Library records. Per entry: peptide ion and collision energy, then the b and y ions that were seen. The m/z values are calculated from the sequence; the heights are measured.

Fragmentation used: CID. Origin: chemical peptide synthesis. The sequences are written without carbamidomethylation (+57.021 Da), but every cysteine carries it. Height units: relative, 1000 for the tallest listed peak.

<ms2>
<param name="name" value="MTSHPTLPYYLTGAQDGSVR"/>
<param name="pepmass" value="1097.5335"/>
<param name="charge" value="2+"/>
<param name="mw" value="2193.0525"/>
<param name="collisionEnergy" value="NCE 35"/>
<masses>418.24 457.19 533.27 655.29 661.33 713.85 732.36 768.37 770.39 789.38 820.92 865.42 869.44 890.43 937.97 981.49 1003.52 1028.49 1032.01 1166.58 1191.55 1304.63 1329.64 1405.68 1426.70 1533.74 1539.78 1640.83 1661.80 1737.88 1776.83</masses>
<heights>110 100 10 30 20 30 60 230 20 90 30 10 100 90 60 70 90 40 10 60 30 60 30 20 1000 20 70 50 10 510 110</heights>
<annotation>"y4" "b4" "y5" "b6" "y6" "y13++" "y7" "b7" "y14++" "y8" "y15++" "b8" "y16++" "y9" "y17++" "y18++" "y10" "b9" "y19++" "y11" "b10" "b11" "y12" "b12" "y13" "b14" "y14" "y15" "b15" "y16" "b16"</annotation>
</ms2>

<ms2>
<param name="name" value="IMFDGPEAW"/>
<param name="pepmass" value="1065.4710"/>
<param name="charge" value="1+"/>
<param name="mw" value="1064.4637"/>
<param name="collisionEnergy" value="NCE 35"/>
<masses>502.23 507.23 559.25 564.25 661.30 674.28 790.34 821.35 861.38 952.39</masses>
<heights>140 20 190 10 10 110 120 270 1000 20</heights>
<annotation>"y4" "b4" "y5" "b5" "b6" "y6" "b7" "y7" "b8" "y8"</annotation>
</ms2>

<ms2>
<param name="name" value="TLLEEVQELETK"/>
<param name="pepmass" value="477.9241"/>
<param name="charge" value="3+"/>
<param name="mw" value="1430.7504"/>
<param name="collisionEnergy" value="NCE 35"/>
<masses>189.11 215.14 245.65 248.16 310.17 328.22 374.20 377.20 423.73 457.27 490.29 552.77 586.31 609.32 619.33 685.38 747.39 813.44 942.48</masses>
<heights>24 429 48 48 71 71 262 119 143 214 190 71 714 1000 429 405 429 48 119</heights>
<annotation>"y3++" "b2" "y4++" "y2" "y5++" "b3" "y6++" "y3" "y7++" "b4" "y4" "y9++" "b5" "y10++" "y5" "b6" "y6" "b7" "b8"</annotation>
</ms2>

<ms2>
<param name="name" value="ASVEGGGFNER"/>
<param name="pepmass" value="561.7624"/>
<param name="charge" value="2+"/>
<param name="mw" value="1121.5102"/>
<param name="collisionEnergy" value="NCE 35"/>
<masses>175.12 258.14 304.16 387.19 418.20 433.19 444.21 482.73 501.23 526.24 622.29 679.32 705.32 736.34 819.36 865.38 948.41 964.45</masses>
<heights>20 50 50 220 120 40 60 590 40 90 170 320 40 1000 20 490 30 50</heights>
<annotation>"y1" "b3" "y2" "b4" "y3" "y8++" "b5" "y9++" "b6" "y10++" "y5" "y6" "b8" "y7" "b9" "y8" "b10" "y9"</annotation>
</ms2>

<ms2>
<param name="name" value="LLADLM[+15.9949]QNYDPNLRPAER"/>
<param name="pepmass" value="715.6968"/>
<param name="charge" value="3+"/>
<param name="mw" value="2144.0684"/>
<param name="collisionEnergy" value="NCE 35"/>
<masses>227.18 298.21 314.68 413.24 472.25 476.77 526.32 534.28 615.81 628.35 673.36 736.87 801.42 810.38 837.42 866.93 915.46 924.44 952.53 959.96 985.99 1016.50 1078.52 1193.55</masses>
<heights>40 20 10 30 20 510 40 120 120 10 210 200 30 330 10 190 20 340 70 1000 10 30 10 130</heights>
<annotation>"b2" "b3" "y5++" "b4" "y4" "y8++" "b5" "y9++" "y10++" "y5" "b6" "y12++" "b7" "y13++" "b14++" "y14++" "b8" "y15++" "y8" "y16++" "b17++" "y17++" "b9" "b10"</annotation>
</ms2>

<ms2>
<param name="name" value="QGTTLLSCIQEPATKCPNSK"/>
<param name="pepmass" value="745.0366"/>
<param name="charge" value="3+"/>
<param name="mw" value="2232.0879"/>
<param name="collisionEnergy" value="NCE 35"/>
<masses>287.14 367.19 417.71 445.24 501.76 566.28 605.27 614.35 630.31 686.85 701.38 733.37 766.86 810.38 814.92 834.41 861.41 866.92 894.93 905.45 923.46 974.50 1000.48 1002.50 1024.51 1044.00 1053.02 1131.55 1231.60</masses>
<heights>20 30 20 30 280 60 60 40 70 60 70 820 190 1000 20 30 20 970 20 20 180 210 20 130 150 80 50 30 20</heights>
<annotation>"b3" "y6++" "y7++" "y4" "y9++" "y10++" "y5" "b6" "y11++" "y12++" "b7" "y6" "y13++" "y14++" "b15++" "y7" "b8" "y15++" "b16++" "y8" "y16++" "b9" "b18++" "y9" "y18++" "b19++" "y19++" "y10" "b11"</annotation>
</ms2>